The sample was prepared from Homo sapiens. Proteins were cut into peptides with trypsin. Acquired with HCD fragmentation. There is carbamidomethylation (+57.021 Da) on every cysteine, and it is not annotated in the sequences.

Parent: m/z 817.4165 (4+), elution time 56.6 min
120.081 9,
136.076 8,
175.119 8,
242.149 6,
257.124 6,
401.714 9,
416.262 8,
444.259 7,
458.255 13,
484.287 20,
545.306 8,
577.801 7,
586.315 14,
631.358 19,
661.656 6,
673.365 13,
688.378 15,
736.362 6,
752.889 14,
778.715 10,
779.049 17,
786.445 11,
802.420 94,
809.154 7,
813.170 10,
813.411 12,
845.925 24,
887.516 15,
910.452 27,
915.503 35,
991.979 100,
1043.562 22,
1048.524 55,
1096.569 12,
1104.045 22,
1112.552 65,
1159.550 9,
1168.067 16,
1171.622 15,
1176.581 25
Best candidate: DRIVFGNIQQIYEWHRDYFLQELQR
Certainty: 99%
Alternatives: none found
Mods: none
Chemical formula: C150H220N42O41
Precursor error: -1.6 ppm
Share of listed intensity explained: 95%
Taxon: Homo sapiens
Order taken from the database: D1-V4, H15-D17, L23-Q24
Peak assignments: y1 +R = 175.119 | y3 +LQ = 416.262 | y4 +E = 545.306 | y5 +Q = 673.365 | y6 +L = 786.445 | y8 +YF = 1096.569 | y11^2 +HRD = 752.889 | y12^2 +W = 845.925 | y13^2 +E = 910.452 | y14^2 +Y = 991.979 | y14^3 = 661.656 | y15^2 +I = 1048.524 | y16^2 +Q = 1112.552 | y17^2 +Q = 1176.581 | b4 = 484.287 | b5 +F = 631.358 | b6 +G = 688.378 | b7 +N = 802.420 | b7^2 = 401.714 | b8 +I = 915.503 | b8^2 = 458.255 | b9 +Q = 1043.562 | b10 +Q = 1171.622 | b10^2 = 586.315 | b18^3 = 778.715 | y16-NH3^2 = 1104.045 | y17-NH3^2 = 1168.067 | b10-NH3^2 = 577.801 | a8 = 887.516 | parent-NH3^4 = 813.170 | IQ internal = 242.149 | QQ internal = 257.124 | Imm-F = 120.081 | Imm-Y = 136.076 | b18^3 isotope = 779.049